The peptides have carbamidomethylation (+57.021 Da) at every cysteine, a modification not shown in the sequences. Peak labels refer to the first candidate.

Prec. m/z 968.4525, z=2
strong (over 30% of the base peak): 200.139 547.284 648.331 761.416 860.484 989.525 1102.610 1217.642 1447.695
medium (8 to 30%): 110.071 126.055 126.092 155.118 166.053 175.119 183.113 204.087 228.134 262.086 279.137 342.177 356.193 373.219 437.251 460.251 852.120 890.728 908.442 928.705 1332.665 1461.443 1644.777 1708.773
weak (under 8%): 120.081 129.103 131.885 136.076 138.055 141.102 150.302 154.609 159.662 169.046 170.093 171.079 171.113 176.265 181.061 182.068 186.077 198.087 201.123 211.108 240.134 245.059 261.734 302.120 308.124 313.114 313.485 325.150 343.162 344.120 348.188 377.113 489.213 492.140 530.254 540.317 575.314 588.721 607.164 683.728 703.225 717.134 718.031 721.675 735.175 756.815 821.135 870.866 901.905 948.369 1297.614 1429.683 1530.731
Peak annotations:
175.119,y1 +R
373.219,y3 +PT
460.251,y4 +S
547.284,y5 +S
648.331,y6 +T
761.416,y7 +L
860.484,y8 +V
989.525,y9 +E
1102.610,y10 +L
1217.642,y11 +D
1332.665,y12 +N(deam)
1447.695,y13 +D
1708.773,y15 +NM(ox)
228.134,b2 +NI
342.177,b3 +N
489.213,b4 +M(ox)
356.193,y3-NH3
530.254,y5-NH3
1429.683,y13-H2O
1530.731,y14-CH4SO
1644.777,y15-CH4SO
211.108,b2-NH3
325.150,b3-NH3
200.139,a2
262.086,int NM(ox)
377.113,int NM(ox)D
492.140,int NM(ox)DN(deam)
Top candidate: NINM(ox)DN(deam)DLEVLTSSPTR [confident]
Mods: oxidation on M4 and deamidation on N6
Elemental formula: C78H130N22O33S
Calculated monoisotopic mass: 1934.8891 Da
Explained intensity: 66%
Protein: Ubiquitin carboxyl-terminal hydrolase 16 (USP16, Q9Y5T5)
Residues: 539-555
Neutral mass: 1934.890 Da

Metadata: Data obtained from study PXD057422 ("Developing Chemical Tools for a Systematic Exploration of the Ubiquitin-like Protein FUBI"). Origin (species): Homo sapiens. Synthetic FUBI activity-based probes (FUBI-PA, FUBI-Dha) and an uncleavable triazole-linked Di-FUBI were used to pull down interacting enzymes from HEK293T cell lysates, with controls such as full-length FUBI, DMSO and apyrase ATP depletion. Sample conditions: strain: HEK293T; material: cell lysate pulldown; extract: neutravidin affinity pulldown. Proteins were digested with trypsin. Spectra were acquired on Orbitrap Exploris 480. Charge deconvolution was applied to those fragments whose charge was readable.